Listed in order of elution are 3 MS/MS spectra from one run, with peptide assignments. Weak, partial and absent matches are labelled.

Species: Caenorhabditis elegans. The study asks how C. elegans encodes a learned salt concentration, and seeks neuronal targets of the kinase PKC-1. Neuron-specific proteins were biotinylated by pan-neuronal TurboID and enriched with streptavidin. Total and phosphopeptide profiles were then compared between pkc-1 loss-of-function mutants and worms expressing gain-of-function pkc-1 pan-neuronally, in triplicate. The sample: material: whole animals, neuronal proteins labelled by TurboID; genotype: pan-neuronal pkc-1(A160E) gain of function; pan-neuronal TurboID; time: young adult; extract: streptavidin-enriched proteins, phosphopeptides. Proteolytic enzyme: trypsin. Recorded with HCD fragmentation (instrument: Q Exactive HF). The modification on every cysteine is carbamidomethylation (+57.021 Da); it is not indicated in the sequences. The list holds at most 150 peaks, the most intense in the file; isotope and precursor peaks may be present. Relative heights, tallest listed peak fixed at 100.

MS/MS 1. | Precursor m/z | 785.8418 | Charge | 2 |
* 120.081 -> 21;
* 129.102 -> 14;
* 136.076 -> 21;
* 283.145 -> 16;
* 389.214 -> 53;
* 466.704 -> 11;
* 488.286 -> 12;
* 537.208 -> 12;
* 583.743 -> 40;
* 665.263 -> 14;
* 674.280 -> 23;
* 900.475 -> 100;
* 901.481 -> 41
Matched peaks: 389.214 is y3 +NQK, 488.286 is y4 +V, 900.475 is y8, 129.102 is y1-H2O, 901.481 is y8 isotope
Possible sequences: {"SSS[Phospho]NTNPDSLVNQK": 0.15, "SS[Phospho]SNTNPDSLVNQK": 0.15, "SSSNT[Phospho]NPDSLVNQK": 0.15, "S[Phospho]SSNTNPDSLVNQK": 0.10, "none of these": 0.45}
Positional isomers that this scan does not fully resolve.

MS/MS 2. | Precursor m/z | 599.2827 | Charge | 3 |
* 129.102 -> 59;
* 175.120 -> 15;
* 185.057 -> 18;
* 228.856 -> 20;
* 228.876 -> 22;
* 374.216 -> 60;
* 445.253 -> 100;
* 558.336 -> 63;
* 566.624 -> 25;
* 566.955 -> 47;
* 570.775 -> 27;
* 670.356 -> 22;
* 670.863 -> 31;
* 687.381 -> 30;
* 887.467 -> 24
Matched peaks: 175.120 is y1 +R, 374.216 is y3 +AQ, 445.253 is y4 +A, 558.336 is y5 +I, 687.381 is y6 +E, 887.467 is y8 +AE, 670.356 is y6-NH3, 570.775 is b10-H3PO4 2+, 566.624 is precursor-H3PO4 3+, 566.955 is precursor-H3PO4 3+ isotope
Possible sequences: {"DDKNRLS[Phospho]AEEIAAQR": 0.90}
Calculated mass: 1794.8262 Da; Share of listed intensity explained: 73%; Bond coverage: 6 of 14; Taxon: Caenorhabditis elegans

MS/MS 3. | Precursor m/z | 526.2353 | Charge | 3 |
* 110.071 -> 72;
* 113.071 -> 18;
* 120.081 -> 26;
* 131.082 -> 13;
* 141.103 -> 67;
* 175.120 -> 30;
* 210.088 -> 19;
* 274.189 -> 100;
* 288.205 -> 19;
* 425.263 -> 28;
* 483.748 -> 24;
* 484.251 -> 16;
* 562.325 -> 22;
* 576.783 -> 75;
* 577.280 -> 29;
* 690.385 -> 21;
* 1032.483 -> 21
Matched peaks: 175.120 is y1 +R, 288.205 is y2 +I, 425.263 is y3 +H, 562.325 is y4 +H, 690.385 is y5 +Q, 483.748 is y7 2+ +FE, 576.783 is y9 2+ +AD, 110.071 is immonium H, 120.081 is immonium F, 484.251 is y7 2+ isotope, 577.280 is y9 2+ isotope
Possible sequences: {"AS[Phospho]SVADFEQHHIR": 0.55, "ASS[Phospho]VADFEQHHIR": 0.45}
Positional isomers that this scan does not fully resolve.
Taxon: Caenorhabditis elegans